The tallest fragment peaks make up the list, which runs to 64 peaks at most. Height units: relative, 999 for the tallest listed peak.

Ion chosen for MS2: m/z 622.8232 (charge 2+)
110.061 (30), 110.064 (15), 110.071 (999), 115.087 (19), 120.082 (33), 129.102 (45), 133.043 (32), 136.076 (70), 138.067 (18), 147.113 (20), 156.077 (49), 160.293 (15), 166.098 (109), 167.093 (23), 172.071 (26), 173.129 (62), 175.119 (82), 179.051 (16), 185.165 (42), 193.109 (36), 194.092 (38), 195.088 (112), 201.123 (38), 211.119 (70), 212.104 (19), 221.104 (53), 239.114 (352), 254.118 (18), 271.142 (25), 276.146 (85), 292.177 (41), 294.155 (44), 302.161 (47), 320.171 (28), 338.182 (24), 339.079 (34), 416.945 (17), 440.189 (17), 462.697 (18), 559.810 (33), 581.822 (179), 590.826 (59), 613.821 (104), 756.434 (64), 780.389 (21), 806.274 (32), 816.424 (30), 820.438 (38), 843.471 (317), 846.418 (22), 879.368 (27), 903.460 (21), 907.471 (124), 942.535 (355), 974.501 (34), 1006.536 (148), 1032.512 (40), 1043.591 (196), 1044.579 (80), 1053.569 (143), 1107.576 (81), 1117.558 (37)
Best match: HTVSGGSLLM[Oxidation]AR (confidence 0.90)
PTMs: oxidation on M10
Calculated monoisotopic mass: 1243.6343 Da
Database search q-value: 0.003
From protein: Roundabout homolog 4 (ROBO4, Q8WZ75)
Species: Homo sapiens
Observed mass: 1243.632 Da
Order not fixed by the main ion series: G5-A11
Fragment assignments:
- 110.071: immonium H
- 173.129: int. TV-CO
- 175.119: y1
- 201.123: int. TV
- 211.119: a2
- 221.104: b2-H2O
- 239.114: b2
- 320.171: b3-H2O
- 338.182: b3
- 590.826: precursor-CH4SO²⁺
- 613.821: precursor-H2O²⁺
- 756.434: y8-CH4SO
- 820.438: y8
- 843.471: y9-CH4SO
- 907.471: y9
- 942.535: y10-CH4SO
- 1006.536: y10
- 1043.591: y11-CH4SO
- 1107.576: y11

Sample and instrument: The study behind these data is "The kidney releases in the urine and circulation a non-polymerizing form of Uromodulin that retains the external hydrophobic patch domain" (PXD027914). Taxon: Homo sapiens. Conditions of this sample: material: urine; method: Orbitrap Exploris 480, FAIMS 3 compensation voltages, 180 min gradient. Cleavage enzyme: trypsin. MS/MS fragmentation: HCD.